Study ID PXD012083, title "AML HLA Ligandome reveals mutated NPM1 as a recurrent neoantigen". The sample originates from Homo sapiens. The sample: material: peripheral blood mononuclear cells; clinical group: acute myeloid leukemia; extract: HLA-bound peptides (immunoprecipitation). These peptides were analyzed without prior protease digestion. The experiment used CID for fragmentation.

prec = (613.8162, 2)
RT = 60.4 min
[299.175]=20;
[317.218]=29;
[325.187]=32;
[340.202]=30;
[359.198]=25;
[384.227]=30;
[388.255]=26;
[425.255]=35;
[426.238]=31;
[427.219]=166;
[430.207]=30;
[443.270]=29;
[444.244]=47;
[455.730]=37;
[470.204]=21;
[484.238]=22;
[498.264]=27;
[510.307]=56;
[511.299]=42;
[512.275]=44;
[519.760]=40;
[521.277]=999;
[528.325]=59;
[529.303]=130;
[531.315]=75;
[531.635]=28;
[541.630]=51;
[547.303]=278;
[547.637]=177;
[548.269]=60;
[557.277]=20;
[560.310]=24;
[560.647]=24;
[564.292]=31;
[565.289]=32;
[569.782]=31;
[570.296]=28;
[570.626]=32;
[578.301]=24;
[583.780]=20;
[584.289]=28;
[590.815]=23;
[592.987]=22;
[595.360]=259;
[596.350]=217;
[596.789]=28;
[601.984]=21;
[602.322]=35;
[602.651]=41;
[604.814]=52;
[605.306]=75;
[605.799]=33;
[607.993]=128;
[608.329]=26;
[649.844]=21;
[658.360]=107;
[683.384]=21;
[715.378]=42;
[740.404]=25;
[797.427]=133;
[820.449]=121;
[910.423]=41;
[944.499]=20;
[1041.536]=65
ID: ANPFGGASHAKGI
Estimated confidence: almost certain, 99%
Calculated mass: 1225.6204 Da | Mass error: -2.1 ppm | Matched intensity: 37% | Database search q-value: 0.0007 | Organism: Homo sapiens | Observed mass: 1225.618 Da | Stretches of unproven order: A7-H9
Fragment matches:
y3 317.218
y4 388.255
y7 683.384
y8 740.404
y9 797.427
y10 944.499
y11^2+ 521.277
y12^2+ 578.301
b4 430.207
b10 910.423
b11^2+ 519.760
b12^2+ 548.269
y11-H2O^2+ 512.275
y12-NH3^2+ 569.782
b5-NH3 470.204
prec-H2O^2+ 604.814
prec-NH3^2+ 605.306